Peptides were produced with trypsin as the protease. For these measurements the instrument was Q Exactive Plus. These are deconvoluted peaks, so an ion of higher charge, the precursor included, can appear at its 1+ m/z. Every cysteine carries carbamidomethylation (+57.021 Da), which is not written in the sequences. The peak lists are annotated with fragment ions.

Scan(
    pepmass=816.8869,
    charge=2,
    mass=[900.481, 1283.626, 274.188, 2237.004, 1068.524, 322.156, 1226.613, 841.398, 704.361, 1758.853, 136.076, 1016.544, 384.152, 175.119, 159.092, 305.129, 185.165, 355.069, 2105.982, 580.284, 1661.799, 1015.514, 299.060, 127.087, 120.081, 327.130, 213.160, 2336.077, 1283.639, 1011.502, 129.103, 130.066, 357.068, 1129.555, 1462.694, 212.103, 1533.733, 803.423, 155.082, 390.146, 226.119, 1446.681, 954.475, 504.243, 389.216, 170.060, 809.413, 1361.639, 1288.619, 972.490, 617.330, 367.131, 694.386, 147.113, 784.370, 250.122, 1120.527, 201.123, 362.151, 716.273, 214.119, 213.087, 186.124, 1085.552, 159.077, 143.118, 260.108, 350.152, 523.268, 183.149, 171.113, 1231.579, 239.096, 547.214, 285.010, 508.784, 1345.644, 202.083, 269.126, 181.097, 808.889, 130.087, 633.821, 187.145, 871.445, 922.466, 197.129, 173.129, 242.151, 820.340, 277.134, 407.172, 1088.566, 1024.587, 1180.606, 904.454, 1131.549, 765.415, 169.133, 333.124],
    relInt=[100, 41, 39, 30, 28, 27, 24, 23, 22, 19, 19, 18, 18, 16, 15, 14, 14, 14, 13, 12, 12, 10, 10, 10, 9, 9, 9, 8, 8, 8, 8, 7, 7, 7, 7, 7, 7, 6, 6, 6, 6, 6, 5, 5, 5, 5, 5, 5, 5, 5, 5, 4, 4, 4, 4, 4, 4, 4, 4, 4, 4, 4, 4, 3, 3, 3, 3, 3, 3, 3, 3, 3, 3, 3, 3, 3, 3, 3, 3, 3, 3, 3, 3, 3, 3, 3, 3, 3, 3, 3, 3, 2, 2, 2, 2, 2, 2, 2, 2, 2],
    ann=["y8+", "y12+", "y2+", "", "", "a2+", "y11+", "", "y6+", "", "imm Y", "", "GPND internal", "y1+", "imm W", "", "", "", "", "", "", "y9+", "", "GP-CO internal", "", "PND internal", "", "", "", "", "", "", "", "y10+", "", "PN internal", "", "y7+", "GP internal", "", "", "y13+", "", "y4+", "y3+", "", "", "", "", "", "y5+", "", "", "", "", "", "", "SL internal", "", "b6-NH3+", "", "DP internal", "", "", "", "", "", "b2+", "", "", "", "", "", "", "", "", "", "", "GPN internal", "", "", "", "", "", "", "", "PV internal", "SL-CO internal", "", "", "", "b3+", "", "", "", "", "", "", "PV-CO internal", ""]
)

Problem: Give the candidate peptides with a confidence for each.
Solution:
1) WYGPNDPVSLDDVR (high)

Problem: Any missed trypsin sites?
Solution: Missed cleavages: none.